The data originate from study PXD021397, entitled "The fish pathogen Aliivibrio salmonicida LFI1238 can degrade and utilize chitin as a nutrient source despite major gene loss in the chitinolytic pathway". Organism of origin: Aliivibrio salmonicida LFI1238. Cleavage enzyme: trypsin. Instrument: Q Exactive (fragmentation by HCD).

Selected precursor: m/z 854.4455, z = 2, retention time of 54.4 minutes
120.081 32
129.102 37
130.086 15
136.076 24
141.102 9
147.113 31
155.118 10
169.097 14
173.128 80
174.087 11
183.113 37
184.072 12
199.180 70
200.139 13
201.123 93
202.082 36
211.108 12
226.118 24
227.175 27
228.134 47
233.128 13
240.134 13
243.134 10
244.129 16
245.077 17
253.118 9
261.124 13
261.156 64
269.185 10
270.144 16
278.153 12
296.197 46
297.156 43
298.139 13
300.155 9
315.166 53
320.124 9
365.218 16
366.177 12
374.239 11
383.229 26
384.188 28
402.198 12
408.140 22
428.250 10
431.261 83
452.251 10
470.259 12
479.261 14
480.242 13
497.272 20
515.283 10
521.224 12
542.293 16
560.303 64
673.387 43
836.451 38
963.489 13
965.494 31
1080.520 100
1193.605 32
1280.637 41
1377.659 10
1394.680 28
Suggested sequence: ISLNSIDEYIEGLNK - 99%
Mods: none; Chemical formula: C75H122N18O27; Monoisotopic mass: 1706.8727 Da; Precursor mass error: +2.2 ppm; Explained intensity: 74%; Bonds covered: 13 of 14; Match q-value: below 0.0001; Protein match: Glutamate--cysteine ligase (gshA, B6EGB3); Location: 249-263; Species: Aliivibrio salmonicida; Order not fixed by the main ion series: I1-S2
Marked peaks: y1-H2O (129.10) | y1-NH3 (130.09) | immonium Y (136.08) | y1 (147.11) | a2 (173.13) | int NS-CO (174.09) | b2-H2O (183.11) | int NS-H2O (184.07) | int LN-CO (200.14) | b2 (201.12) | int NS (202.08) | int LN (228.13) | int IE (243.13) | y2-NH3 (244.13) | int DE (245.08) | y2 (261.16) | b3-H2O (296.20) | int SLN-H2O (297.16) | int IEG (300.16) | int SLN (315.17) | y3 (374.24) | int SLNS (402.20) | int DEY (408.14) | b4 (428.25) | y4 (431.26) | b5-H2O (497.27) | b5 (515.28) | int IDEY (521.22) | y5-H2O (542.29) | y5 (560.30) | y6 (673.39) | y7 (836.45) | y8 (965.49) | y9 (1080.52) | y10 (1193.61) | y11 (1280.64) | y12-NH3 (1377.66) | y12 (1394.68)